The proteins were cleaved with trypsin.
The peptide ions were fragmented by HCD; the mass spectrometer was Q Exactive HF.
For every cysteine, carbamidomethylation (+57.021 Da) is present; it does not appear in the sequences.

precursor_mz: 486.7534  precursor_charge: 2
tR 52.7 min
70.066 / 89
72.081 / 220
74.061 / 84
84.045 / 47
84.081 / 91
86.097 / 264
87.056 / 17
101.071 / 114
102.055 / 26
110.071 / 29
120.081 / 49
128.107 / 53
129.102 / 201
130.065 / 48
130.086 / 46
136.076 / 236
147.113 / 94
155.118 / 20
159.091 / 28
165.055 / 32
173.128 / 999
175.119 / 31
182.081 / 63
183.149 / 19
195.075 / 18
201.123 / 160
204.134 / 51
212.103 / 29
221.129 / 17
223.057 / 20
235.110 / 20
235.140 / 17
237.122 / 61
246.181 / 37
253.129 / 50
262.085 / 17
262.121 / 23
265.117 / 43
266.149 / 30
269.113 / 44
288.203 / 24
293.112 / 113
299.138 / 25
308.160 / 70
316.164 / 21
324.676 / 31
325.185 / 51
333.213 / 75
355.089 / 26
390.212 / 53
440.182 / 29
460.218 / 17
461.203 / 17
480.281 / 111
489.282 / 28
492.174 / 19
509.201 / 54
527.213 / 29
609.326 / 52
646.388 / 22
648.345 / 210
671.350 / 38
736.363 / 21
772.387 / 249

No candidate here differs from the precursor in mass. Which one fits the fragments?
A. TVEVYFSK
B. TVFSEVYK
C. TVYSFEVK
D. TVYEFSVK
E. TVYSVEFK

Option D, TVYEFSVK.

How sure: very strong
Assignments: 72.081 [imm V], 74.061 [a(1)], 84.045 [imm E-H2O], 84.081 [imm K-NH3], 102.055 [imm E], 120.081 [imm F], 129.102 [y(1)-H2O], 130.086 [y(1)-NH3], 136.076 [imm Y], 147.113 [y(1)], 173.128 [a(2)], 201.123 [b(2)], 246.181 [y(2)], 265.117 [int. YE-CO], 293.112 [int. YE], 333.213 [y(3)], 440.182 [int. YEF], 480.281 [y(4)], 527.213 [int. YEFS], 609.326 [y(5)], 772.387 [y(6)]